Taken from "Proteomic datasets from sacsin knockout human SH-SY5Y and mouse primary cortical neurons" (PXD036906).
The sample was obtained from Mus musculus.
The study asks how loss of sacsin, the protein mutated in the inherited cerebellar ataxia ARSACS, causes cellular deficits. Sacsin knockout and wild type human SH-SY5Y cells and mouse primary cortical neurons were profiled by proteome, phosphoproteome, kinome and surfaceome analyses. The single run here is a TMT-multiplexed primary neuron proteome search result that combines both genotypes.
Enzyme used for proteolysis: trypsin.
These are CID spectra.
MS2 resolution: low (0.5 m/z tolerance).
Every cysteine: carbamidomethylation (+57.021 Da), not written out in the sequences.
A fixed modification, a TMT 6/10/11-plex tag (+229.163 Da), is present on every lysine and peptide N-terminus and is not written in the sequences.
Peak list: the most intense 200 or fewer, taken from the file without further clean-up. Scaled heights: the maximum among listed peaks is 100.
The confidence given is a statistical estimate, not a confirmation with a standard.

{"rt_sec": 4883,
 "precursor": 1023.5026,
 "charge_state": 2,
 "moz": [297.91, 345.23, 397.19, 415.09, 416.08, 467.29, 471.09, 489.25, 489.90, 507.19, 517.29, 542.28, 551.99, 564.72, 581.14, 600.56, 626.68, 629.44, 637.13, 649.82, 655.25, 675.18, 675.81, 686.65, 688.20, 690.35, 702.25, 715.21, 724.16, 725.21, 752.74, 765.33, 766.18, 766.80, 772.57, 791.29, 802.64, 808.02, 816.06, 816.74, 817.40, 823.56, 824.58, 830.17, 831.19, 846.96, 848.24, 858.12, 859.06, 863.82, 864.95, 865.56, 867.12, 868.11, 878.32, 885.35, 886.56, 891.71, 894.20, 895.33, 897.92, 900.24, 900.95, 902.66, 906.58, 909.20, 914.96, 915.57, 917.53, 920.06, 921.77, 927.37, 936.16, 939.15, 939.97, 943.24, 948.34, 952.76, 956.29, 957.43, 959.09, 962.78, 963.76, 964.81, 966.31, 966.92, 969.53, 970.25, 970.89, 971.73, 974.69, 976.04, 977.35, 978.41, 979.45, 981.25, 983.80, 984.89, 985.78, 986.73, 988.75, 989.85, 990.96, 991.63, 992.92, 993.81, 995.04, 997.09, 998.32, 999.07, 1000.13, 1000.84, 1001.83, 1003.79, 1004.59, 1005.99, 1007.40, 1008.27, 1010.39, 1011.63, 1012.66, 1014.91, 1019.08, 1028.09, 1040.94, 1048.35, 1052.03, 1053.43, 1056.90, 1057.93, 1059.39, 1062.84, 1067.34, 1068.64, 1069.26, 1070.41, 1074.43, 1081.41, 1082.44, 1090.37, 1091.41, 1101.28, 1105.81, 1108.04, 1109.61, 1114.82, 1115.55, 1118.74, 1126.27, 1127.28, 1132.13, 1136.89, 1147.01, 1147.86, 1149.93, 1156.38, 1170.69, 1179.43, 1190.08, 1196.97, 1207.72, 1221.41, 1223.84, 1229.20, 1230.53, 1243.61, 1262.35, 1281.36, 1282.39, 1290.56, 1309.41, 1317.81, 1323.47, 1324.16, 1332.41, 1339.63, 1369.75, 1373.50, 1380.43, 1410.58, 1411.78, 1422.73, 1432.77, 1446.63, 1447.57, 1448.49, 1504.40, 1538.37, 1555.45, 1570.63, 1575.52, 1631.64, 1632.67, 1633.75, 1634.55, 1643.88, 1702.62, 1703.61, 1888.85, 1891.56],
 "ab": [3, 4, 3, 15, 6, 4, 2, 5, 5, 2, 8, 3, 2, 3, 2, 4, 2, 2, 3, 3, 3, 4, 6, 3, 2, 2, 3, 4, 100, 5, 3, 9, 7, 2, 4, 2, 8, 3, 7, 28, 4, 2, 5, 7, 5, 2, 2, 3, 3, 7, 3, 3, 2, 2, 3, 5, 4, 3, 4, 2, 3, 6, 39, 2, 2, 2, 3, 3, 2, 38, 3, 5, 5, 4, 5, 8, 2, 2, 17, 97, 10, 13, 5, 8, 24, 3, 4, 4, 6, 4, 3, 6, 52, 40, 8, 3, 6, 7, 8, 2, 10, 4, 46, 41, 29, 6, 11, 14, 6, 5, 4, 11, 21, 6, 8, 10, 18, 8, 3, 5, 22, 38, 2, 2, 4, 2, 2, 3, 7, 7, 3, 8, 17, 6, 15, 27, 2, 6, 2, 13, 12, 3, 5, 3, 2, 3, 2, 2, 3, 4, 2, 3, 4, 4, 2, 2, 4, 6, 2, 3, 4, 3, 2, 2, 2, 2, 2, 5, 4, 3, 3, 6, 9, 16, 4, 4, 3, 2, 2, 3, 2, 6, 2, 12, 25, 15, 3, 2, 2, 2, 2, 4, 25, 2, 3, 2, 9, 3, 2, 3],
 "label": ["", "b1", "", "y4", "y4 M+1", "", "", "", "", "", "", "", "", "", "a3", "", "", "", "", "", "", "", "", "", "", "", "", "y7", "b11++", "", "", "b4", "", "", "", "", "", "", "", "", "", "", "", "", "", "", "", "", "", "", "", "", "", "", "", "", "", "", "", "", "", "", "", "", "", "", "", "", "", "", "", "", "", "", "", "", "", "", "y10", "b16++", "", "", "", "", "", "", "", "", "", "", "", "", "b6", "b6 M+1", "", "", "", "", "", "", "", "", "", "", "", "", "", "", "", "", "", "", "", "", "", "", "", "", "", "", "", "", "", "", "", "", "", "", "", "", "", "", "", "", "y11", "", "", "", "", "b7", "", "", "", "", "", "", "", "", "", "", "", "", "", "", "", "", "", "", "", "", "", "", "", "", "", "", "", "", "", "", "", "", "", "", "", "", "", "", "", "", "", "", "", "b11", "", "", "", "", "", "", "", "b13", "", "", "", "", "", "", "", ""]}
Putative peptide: DYTRPDLPSGDGQPALD
Confidence in the match: secure, 99%
Share of listed intensity explained: 25%; Backbone bonds with an ion: 8 of 16; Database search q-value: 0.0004; Protein's organism: Mus musculus; Stretches of unproven order: Y2-R4, P5-D6, P8-G10, G12-Q13, P14-L16